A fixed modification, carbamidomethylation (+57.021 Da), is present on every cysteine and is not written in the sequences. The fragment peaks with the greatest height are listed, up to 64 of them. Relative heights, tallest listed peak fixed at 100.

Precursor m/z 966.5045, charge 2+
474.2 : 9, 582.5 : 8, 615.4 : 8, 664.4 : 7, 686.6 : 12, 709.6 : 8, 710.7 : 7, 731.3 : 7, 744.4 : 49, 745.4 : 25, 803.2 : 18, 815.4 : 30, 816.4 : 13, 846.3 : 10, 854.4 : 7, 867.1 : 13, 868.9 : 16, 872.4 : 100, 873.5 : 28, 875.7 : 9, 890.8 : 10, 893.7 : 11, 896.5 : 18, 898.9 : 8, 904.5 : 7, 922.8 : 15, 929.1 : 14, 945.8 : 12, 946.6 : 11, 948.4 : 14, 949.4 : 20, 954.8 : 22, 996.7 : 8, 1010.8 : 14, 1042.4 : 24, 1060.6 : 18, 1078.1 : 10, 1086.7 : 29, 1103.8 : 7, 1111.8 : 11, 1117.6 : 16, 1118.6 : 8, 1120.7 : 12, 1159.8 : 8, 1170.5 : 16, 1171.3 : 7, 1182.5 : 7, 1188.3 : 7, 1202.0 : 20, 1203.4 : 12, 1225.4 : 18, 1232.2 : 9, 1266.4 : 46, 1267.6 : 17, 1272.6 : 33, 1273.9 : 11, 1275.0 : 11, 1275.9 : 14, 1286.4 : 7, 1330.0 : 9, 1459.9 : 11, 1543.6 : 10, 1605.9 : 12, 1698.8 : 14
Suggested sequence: GGLVFWADTIGAPYIHSK
Est. probability: 99%
PTMs: none
Elemental formula: C92H134N22O24
Precursor error: +0.2 ppm
Explained intensity: 45%
Cleavages seen: 10 of 17
What each peak is: 474.2 -> b5; 731.3 -> b7; 744.4 -> y6; 745.4 -> y6 iso1; 815.4 -> y7; 816.4 -> y7 iso1; 846.3 -> b8; 854.4 -> y8-H2O; 872.4 -> y8; 873.5 -> y8 iso1; 893.7 -> b17++; 929.1 -> y17-H2O++; 1060.6 -> b10; 1086.7 -> y10; 1117.6 -> b11; 1118.6 -> b11 iso1; 1170.5 -> b12-H2O; 1272.6 -> y12; 1605.9 -> y14; 1698.8 -> b16

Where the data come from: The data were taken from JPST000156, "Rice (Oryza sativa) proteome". The sample material stems from Oryza sativa. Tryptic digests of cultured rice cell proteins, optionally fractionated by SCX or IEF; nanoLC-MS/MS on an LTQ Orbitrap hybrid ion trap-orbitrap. Experimental condition: material: undifferentiated cultured cells; extract: tryptic digest. Peptides were produced with trypsin as the protease. Acquisition was done on LTQ Orbitrap. Fragments were measured at unit resolution, so match them within 0.5 m/z.